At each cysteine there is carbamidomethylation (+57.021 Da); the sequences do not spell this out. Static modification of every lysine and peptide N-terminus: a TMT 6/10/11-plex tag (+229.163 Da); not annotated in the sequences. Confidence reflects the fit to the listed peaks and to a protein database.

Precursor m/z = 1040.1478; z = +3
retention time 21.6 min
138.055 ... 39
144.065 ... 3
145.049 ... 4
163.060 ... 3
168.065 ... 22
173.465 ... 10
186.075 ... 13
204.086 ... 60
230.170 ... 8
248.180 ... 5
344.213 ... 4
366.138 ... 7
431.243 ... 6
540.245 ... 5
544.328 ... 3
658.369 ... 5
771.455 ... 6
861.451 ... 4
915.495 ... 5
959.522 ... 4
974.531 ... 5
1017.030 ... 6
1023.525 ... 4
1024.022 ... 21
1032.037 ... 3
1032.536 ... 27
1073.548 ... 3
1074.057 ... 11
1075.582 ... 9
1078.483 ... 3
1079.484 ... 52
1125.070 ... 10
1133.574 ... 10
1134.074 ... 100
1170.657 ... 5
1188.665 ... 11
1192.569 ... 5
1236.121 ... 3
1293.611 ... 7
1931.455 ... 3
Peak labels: 1079.48: y7, 540.25: y7²⁺, 1192.57: y8, 1293.61: y9, 344.21: b1, 431.24: b2, 544.33: b3, 658.37: b4, 771.46: b5, 915.50: b12²⁺, 138.06: HexNAc fragment, 144.07: HexNAc fragment, 168.07: HexNAc-2H2O, 186.08: HexNAc-H2O, 204.09: HexNAc, 366.14: HexHexNAc, 1032.54: Y0²⁺, 1134.07: Y1²⁺, 230.17: cleaved tag
What it could be:
1. NSLN(HexNAc2Hex4)ITLPCKDDSE [90%]
PTMs: an N-glycan of composition HexNAc2Hex4 on N4 | Precursor mass error: -3.1 ppm | Bond coverage: 8 of 13 | Source protein: Uncharacterized protein (CTHT_0003710, G0RZP6) | Protein positions: 331-344 | Observed mass: 3117.422 Da

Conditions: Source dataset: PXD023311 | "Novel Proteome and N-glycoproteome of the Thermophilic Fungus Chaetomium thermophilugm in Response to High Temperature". The biological source of the sample is Thermochaetoides thermophila. The sample: strain: CGMCC 3.17990; material: mycelium; medium: CCM medium; time: 3 days growth; temperature: 30, 50 and 55 °C mixed in one TMT set; fraction: 16. Proteins were digested with trypsin. The instrument was Q Exactive Plus, and the fragmentation method was HCD.